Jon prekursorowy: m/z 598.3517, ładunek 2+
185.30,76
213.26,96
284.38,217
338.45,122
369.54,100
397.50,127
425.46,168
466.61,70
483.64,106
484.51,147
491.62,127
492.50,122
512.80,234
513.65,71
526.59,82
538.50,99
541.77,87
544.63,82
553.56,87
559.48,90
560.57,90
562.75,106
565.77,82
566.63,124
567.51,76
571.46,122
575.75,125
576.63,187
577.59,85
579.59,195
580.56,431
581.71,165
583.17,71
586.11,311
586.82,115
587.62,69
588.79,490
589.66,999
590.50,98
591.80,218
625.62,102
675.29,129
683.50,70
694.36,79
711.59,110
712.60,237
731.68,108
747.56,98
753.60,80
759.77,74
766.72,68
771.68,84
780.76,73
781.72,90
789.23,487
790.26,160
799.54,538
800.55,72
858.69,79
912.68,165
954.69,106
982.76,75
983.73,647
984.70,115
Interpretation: IVALSSSLSNAK(+6), very strong, 99%
Mass error: -2.2 ppm
Cleavages seen: 8 of 11
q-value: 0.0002
Protein match: U5 small nuclear ribonucleoprotein 200 kDa helicase (SNRNP200, O75643)
Organism: Homo sapiens
Neutral mass: 1194.689 Da
Order not fixed by the main ion series: I1-V2, N10-K12
Identified fragments:
185.30,76 (a2)
213.26,96 (b2)
284.38,217 (b3)
338.45,122 (y3)
369.54,100 (a4)
397.50,127 (b4)
425.46,168 (y4)
466.61,70 (b5-H2O)
483.64,106 (unknown)
484.51,147 (b5)
491.62,127 (unknown)
492.50,122 (unknown)
512.80,234 (unknown)
513.65,71 (unknown)
526.59,82 (unknown)
538.50,99 (y5)
541.77,87 (unknown)
544.63,82 (unknown)
553.56,87 (b6-H2O)
559.48,90 (unknown)
560.57,90 (unknown)
562.75,106 (unknown)
565.77,82 (unknown)
566.63,124 (unknown)
567.51,76 (unknown)
571.46,122 (b6)
575.75,125 (unknown)
576.63,187 (unknown)
577.59,85 (unknown)
579.59,195 (unknown)
580.56,431 (unknown)
581.71,165 (unknown)
583.17,71 (unknown)
586.11,311 (unknown)
586.82,115 (unknown)
587.62,69 (unknown)
588.79,490 (unknown)
589.66,999 (prec-H2O^2)
590.50,98 (unknown)
591.80,218 (unknown)
625.62,102 (y6)
675.29,129 (unknown)
683.50,70 (unknown)
694.36,79 (unknown)
711.59,110 (unknown)
712.60,237 (y7)
731.68,108 (unknown)
747.56,98 (unknown)
753.60,80 (b8-H2O)
759.77,74 (unknown)
766.72,68 (unknown)
771.68,84 (b8)
780.76,73 (unknown)
781.72,90 (unknown)
789.23,487 (unknown)
790.26,160 (unknown)
799.54,538 (y8)
800.55,72 (y8 isotope)
858.69,79 (b9)
912.68,165 (y9)
954.69,106 (b10-H2O)
982.76,75 (unknown)
983.73,647 (y10)
984.70,115 (y10 isotope)

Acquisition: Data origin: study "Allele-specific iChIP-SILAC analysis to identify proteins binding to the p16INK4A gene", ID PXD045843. The sample was prepared from Homo sapiens. Recorded for this sample: strain: HCT116; material: cells; treatment: anti-FLAG immunoprecipitation (iChIP of p16INK4A locus). The proteins had been digested by trypsin. Peptides were fragmented with CID and the spectra were recorded on LTQ Orbitrap Velos. Fragments were measured at unit resolution, so match them within 0.5 m/z.